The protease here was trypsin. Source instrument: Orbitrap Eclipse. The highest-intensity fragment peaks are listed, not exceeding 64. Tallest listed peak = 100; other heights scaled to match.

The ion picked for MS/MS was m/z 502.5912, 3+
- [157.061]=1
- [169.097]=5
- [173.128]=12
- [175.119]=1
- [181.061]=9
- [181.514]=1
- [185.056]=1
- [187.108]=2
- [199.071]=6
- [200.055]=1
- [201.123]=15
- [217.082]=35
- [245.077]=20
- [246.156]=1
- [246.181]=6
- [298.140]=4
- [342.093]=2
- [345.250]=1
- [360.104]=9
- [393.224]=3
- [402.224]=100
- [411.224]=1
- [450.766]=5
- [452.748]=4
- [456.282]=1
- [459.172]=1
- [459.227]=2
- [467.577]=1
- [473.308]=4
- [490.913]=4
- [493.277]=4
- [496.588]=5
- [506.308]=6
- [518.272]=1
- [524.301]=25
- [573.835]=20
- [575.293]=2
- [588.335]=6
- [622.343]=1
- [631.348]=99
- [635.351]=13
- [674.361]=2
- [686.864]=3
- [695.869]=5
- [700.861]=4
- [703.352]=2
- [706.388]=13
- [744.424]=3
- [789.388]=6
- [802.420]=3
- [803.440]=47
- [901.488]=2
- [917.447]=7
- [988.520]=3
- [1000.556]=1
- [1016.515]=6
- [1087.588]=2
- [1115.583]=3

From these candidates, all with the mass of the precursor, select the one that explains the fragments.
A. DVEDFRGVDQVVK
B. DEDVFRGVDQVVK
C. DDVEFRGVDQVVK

Choose B, DEDVFRGVDQVVK. Matched b and y ion counts: 10 for A, 14 for B and 10 for C.

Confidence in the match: 0.99
Peak identities:
| m/z | ion |
|---|---|
| 246.181 | y2 |
| 345.250 | y3 |
| 173.128 | y3++ |
| 473.308 | y4 |
| 588.335 | y5 |
| 744.424 | y7 |
| 450.766 | y8++ |
| 524.301 | y9++ |
| 573.835 | y10++ |
| 631.348 | y11++ |
| 695.869 | y12++ |
| 245.077 | b2 |
| 360.104 | b3 |
| 459.172 | b4 |
| 456.282 | y4-NH3 |
| 622.343 | y11-H2O++ |
| 686.864 | y12-H2O++ |
| 342.093 | b3-H2O |
| 217.082 | a2 |
| 496.588 | precursor-H2O+++ |
| 518.272 | int DVFR |